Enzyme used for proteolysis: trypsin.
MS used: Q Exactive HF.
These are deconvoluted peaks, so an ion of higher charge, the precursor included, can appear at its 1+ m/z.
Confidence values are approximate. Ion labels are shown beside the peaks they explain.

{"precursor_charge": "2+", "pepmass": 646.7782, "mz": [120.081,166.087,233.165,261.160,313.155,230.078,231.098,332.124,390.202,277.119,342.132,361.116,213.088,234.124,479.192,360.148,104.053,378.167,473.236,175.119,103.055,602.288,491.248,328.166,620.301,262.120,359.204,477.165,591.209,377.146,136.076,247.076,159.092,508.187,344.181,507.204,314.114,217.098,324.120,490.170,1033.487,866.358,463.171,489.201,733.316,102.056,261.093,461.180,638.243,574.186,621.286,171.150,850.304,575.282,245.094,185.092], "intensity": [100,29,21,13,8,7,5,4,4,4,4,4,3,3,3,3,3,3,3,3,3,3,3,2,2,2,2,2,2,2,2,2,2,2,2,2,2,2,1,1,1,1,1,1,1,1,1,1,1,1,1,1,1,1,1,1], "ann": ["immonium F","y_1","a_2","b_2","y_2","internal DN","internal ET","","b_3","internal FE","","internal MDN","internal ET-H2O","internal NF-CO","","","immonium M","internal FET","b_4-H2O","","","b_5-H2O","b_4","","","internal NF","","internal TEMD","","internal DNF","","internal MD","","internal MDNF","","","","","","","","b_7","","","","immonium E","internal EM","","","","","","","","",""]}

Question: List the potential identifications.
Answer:
1. LFETEMDNFF | 0.99

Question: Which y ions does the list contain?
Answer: y1 and y2.

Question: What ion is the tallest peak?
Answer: m/z 120.081 is labelled immonium F, which refers to the immonium ion of phenylalanine.

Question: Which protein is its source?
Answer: UTP--glucose-1-phosphate uridylyltransferase (SMACR_04810, A0A8S8ZWD4), residues 68 to 77.